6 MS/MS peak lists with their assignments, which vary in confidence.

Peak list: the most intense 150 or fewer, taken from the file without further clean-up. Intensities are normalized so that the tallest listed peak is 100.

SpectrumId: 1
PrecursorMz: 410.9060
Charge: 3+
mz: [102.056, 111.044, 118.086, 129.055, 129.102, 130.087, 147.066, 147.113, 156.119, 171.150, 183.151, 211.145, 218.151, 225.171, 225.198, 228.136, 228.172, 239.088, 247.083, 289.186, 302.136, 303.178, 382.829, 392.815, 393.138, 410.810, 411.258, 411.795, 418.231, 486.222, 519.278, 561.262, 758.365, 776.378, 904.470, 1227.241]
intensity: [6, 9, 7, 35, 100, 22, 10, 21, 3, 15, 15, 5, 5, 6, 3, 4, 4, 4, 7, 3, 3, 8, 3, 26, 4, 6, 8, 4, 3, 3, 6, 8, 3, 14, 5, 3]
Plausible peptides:
1) KVVKEQTEAAK: 99%
Precursor error: -1.4 ppm | Explained intensity: 51%
Fragment annotation: y1 at 147.113 | y2 at 218.151 | y3 at 289.186 | y4 at 418.231 | y5 at 519.278 | y7 at 776.378 | y8 at 904.470 | b2 at 228.172 | y1-H2O at 129.102 | y1-NH3 at 130.087 | y7-H2O at 758.365 | b2-NH3 at 211.145 | int TEA at 302.136 | immonium E at 102.056

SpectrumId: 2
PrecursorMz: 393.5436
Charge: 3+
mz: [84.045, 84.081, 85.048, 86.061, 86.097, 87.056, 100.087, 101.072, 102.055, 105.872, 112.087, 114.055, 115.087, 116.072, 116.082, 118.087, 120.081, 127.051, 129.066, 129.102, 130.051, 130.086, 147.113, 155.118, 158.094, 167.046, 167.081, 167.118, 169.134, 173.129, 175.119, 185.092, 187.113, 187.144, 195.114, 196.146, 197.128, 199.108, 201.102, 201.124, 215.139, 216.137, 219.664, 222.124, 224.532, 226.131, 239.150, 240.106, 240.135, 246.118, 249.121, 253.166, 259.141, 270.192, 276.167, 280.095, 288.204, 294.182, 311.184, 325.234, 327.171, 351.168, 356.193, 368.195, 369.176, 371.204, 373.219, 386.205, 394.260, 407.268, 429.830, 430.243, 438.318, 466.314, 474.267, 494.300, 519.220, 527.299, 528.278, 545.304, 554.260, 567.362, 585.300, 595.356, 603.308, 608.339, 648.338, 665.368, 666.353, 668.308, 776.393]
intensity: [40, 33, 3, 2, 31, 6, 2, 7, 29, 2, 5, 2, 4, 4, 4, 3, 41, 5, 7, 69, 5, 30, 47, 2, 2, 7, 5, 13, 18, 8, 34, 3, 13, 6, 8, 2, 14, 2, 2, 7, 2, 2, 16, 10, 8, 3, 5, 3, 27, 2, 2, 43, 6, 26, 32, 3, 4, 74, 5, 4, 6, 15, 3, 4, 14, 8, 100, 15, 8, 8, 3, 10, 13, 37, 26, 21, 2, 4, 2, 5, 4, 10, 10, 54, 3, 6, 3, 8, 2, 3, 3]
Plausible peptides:
1) QKEQGNSLFK: 99%
Precursor error: -0.1 ppm | Explained intensity: 44% | From protein: TPR repeat-containing protein associated with Hsp90 (TAH1, P25638)
Fragment annotation: y1 at 147.113 | y2 at 294.182 | y3 at 407.268 | y4 at 494.300 | y5 at 608.339 | y6 at 665.368 | b3 at 386.205 | y1-H2O at 129.102 | y1-NH3 at 130.086 | y6-NH3 at 648.338 | y7-NH3 at 776.393 | b2-H2O at 239.150 | b2-NH3 at 240.135 | b2-H2O 2+ at 120.081 | b3-H2O at 368.195 | b3-NH3 at 369.176 | b3-NH3 2+ at 185.092 | b4-NH3 2+ at 249.121 | b5-NH3 at 554.260 | b6-NH3 at 668.308 | a1 at 101.072 | immonium E-H2O at 84.045 | immonium K-NH3 at 84.081 | immonium L/I at 86.097 | immonium N at 87.056 | immonium E at 102.055 | immonium E-H2O M+1 at 85.048

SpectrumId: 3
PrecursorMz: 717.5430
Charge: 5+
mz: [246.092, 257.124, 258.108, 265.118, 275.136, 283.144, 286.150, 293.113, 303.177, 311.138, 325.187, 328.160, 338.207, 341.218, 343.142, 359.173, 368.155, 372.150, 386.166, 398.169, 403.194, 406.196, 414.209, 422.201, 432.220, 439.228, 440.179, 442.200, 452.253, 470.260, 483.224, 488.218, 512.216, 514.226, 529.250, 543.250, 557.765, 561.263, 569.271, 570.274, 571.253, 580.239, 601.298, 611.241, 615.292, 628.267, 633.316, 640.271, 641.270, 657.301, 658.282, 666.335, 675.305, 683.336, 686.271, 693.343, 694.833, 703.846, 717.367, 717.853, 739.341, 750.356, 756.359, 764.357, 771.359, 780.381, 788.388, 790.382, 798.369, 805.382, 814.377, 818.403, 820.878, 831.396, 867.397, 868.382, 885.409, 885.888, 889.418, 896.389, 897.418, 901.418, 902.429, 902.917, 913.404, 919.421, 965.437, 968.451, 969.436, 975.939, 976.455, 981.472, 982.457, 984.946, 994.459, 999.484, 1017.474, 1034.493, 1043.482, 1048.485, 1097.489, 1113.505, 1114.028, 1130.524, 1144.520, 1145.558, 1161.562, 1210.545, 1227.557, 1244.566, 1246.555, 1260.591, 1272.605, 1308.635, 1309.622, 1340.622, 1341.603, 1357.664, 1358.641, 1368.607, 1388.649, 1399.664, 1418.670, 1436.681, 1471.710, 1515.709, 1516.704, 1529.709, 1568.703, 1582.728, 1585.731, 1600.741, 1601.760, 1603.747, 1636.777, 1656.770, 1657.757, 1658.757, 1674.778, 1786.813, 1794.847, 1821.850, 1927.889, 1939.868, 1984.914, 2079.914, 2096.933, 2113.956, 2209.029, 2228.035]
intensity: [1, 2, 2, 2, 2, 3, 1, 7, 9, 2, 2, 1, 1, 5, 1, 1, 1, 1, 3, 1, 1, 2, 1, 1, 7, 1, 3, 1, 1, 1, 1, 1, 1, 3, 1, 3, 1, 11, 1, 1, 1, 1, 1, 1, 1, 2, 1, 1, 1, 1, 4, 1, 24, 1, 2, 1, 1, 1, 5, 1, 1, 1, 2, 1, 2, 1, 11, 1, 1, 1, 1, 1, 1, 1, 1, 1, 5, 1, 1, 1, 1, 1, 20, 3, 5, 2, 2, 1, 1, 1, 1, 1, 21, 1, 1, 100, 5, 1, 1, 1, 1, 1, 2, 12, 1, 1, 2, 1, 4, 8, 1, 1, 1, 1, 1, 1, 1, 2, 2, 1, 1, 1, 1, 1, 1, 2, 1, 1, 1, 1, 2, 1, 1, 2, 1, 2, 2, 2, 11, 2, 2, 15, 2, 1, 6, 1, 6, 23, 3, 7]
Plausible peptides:
1) ADAQQNKFNKDQQSAFYEILNMPNLNEEQR: 99%
Precursor error: -0.3 ppm | Explained intensity: 78% | From protein: Immunoglobulin G-binding protein A (spa, P38507)
Fragment annotation: y2 at 303.177 | y3 at 432.220 | y4 at 561.263 | y5 at 675.305 | y6 at 788.388 | y7 at 902.429 | y8 at 999.484 | y9 at 1130.524 | y10 at 1244.566 | y17 2+ at 1034.493 | b3 at 258.108 | b4 at 386.166 | b5 at 514.226 | b6 at 628.267 | b7 at 756.359 | b9 at 1017.474 | b10 at 1145.558 | b11 at 1260.591 | b12 at 1388.649 | b12 2+ at 694.833 | b14 at 1603.747 | b15 at 1674.778 | b16 at 1821.850 | b17 at 1984.914 | b18 at 2113.956 | b19 2+ at 1114.028 | y2-NH3 at 286.150 | y3-H2O at 414.209 | y4-H2O at 543.250 | y5-H2O at 657.301 | y5-NH3 at 658.282 | y6-NH3 at 771.359 | y8-H2O at 981.472 | y8-NH3 at 982.457 | y9-NH3 at 1113.505 | y11-NH3 at 1340.622 | b4-H2O at 368.155 | b6-NH3 at 611.241 | b7-NH3 at 739.341 | b14-H2O at 1585.731 | b15-H2O at 1656.770 | b16-NH3 2+ at 902.917 | b18-NH3 at 2096.933 | b18-H2O 2+ at 1048.485 | b19-H2O at 2209.029 | b20-H2O 2+ at 1161.562 | int NM at 246.092 | int QQ at 257.124 | int YE-CO at 265.118 | int FY-CO at 283.144 | int YE at 293.113 | int FY at 311.138 | int PNL at 325.187 | int AQQ at 328.160 | int ILN at 341.218 | int NMP at 343.142 | int LNM at 359.173 | int DQQ at 372.150 | int YEI at 406.196 | int PNLN at 439.228 | int FYE at 440.179 | int EILN at 470.260

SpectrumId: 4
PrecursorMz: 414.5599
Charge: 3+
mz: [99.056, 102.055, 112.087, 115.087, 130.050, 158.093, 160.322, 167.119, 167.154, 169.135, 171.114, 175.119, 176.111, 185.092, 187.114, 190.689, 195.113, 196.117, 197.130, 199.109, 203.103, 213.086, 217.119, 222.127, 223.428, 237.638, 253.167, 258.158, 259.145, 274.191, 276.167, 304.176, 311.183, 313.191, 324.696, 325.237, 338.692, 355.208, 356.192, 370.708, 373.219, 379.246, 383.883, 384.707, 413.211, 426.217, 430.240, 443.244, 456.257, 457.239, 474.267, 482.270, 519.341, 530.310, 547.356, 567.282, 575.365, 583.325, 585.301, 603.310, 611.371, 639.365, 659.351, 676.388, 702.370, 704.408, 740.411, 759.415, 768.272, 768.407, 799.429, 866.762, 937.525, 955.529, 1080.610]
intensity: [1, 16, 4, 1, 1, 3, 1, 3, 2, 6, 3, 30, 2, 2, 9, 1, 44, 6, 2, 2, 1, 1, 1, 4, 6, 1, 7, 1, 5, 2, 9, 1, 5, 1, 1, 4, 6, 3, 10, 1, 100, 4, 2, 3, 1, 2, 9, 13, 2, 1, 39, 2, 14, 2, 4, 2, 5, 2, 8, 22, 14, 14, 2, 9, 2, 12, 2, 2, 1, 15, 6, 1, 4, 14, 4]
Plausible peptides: not identified

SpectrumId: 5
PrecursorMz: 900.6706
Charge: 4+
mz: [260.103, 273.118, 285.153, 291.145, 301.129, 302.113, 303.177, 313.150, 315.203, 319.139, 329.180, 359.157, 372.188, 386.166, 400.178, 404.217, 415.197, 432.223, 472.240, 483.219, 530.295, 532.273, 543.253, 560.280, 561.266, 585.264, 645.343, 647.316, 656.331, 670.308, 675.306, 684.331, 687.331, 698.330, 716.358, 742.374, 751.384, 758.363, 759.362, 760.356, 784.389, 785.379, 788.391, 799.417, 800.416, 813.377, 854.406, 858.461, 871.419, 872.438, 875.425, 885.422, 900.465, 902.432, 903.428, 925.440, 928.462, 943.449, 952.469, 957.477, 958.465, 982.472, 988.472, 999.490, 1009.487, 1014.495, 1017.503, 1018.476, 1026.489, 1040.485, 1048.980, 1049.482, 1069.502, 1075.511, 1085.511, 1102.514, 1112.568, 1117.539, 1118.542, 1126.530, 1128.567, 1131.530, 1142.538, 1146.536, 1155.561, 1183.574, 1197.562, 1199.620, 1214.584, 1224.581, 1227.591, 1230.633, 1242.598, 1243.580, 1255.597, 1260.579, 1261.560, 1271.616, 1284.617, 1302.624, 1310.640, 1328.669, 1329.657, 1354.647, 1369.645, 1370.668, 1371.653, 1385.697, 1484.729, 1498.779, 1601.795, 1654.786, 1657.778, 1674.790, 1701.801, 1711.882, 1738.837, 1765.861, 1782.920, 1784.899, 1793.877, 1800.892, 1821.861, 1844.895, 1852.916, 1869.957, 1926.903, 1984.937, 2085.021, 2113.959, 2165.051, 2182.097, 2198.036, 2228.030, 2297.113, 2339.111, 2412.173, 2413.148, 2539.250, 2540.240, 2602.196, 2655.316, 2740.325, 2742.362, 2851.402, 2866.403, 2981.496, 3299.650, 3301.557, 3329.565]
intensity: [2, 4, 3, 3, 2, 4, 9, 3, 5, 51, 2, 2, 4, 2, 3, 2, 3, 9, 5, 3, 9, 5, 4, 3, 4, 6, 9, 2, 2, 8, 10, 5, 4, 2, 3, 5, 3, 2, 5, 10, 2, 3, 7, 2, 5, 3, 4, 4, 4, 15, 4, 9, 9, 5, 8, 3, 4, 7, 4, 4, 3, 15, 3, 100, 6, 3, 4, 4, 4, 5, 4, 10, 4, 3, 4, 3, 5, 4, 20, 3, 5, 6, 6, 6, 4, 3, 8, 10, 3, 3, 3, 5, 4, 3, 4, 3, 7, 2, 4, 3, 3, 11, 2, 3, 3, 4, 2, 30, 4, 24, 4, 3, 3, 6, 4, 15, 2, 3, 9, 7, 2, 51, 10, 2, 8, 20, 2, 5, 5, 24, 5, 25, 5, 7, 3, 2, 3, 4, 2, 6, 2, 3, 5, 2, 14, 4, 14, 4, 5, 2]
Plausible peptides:
1) ADAQQNKFNKDQQSAFYEILNM[+15.9949]PNLNEEQR: 99%
Precursor error: -5.9 ppm | Explained intensity: 28% | From protein: Immunoglobulin G-binding protein A (spa, P38507)
Fragment annotation: y2 at 303.177 | y3 at 432.223 | y4 at 561.266 | y5 at 675.306 | y6 at 788.391 | y7 at 902.432 | y8 at 999.490 | y9 at 1146.536 | y11 2+ at 687.331 | b4 at 386.166 | b8 at 903.428 | b11 at 1260.579 | b15 at 1674.790 | b16 at 1821.861 | b17 at 1984.937 | b18 at 2113.959 | b21 2+ at 1227.591 | b29 3+ at 1142.538 | y3-NH3 at 415.197 | y4-H2O at 543.253 | y8-NH3 at 982.472 | b8-H2O at 885.422 | b10-NH3 at 1128.567 | b11-H2O at 1242.598 | b11-NH3 at 1243.580 | b12-H2O at 1370.668 | b12-NH3 at 1371.653 | b15-NH3 at 1657.778 | b18-NH3 2+ at 1048.980 | int KDQ at 372.188

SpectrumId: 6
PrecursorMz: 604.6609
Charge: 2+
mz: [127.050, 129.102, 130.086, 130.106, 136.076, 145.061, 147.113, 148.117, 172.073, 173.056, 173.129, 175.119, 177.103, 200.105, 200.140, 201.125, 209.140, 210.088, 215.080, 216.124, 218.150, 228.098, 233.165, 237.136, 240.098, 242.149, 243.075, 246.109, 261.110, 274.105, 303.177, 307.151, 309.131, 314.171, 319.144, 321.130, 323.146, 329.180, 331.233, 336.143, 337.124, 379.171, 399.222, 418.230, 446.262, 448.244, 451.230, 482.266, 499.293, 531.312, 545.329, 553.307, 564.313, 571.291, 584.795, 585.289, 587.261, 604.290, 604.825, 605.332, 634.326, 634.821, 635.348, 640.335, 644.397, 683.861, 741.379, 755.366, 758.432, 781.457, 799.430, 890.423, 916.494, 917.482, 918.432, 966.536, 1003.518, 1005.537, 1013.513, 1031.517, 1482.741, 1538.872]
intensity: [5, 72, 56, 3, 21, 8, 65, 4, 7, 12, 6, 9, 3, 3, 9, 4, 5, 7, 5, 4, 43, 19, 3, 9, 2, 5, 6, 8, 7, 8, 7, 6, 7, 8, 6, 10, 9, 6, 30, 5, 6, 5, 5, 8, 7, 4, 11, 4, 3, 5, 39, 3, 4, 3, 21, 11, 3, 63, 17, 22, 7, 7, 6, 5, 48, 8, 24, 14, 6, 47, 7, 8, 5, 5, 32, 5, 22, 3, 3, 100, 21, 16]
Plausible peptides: none found

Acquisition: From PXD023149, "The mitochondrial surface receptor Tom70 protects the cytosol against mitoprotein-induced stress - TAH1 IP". The sample material stems from Saccharomyces cerevisiae. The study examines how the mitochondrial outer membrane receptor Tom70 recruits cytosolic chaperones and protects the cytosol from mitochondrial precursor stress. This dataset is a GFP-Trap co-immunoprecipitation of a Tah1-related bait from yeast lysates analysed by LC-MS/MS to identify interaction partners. Proteins were digested with trypsin. For these measurements the instrument was Q Exactive HF. These are deconvoluted peaks, so an ion of higher charge, the precursor included, can appear at its 1+ m/z.